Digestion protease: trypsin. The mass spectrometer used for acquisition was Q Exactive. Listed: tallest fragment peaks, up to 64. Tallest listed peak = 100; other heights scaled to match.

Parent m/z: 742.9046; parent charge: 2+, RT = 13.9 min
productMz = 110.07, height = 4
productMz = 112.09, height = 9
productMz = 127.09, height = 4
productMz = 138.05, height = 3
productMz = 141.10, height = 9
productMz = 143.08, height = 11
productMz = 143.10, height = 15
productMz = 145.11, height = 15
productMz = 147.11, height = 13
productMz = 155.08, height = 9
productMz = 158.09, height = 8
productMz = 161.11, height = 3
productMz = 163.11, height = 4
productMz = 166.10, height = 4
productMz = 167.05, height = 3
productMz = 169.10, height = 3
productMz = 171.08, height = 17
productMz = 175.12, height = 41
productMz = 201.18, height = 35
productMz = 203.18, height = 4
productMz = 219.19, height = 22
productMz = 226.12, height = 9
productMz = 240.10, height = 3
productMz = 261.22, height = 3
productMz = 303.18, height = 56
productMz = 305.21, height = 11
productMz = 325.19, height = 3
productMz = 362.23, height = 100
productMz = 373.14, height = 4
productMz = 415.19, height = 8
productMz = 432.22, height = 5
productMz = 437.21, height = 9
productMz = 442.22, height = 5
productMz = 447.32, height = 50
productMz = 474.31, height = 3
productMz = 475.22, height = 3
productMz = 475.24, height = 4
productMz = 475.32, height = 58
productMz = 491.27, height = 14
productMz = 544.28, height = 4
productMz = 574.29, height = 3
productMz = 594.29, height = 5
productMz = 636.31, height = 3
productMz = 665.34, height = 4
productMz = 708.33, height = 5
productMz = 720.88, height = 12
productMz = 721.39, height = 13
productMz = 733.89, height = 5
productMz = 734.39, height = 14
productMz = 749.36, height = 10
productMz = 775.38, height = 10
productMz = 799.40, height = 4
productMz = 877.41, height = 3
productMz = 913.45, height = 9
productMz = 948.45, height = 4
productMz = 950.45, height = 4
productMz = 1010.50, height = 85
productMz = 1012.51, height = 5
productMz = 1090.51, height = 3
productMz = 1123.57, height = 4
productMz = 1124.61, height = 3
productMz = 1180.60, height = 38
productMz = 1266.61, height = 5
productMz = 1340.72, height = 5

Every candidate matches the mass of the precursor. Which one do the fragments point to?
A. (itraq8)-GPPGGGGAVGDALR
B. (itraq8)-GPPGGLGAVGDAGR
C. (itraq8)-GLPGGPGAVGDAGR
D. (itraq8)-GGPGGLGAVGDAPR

C. Matching b and y ions: 3 for A, 6 for B, 10 for C and 3 for D.

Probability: 90%
Marked peaks:
112.09,imm(R-NH3)
127.09,int PG-CO
155.08,int PG
158.09,y(1)-NH3
175.12,y(1)
226.12,int PGA
303.18,y(3)
325.19,int LPGG
362.23,b(1)
437.21,int PGGPGA
447.32,a(2)
475.22,y(5)
475.32,b(2)
574.29,y(6)
733.89,precursor-H2O++
734.39,precursor-NH3++
799.40,y(9)
913.45,y(11)
1010.50,y(12)
1123.57,y(13)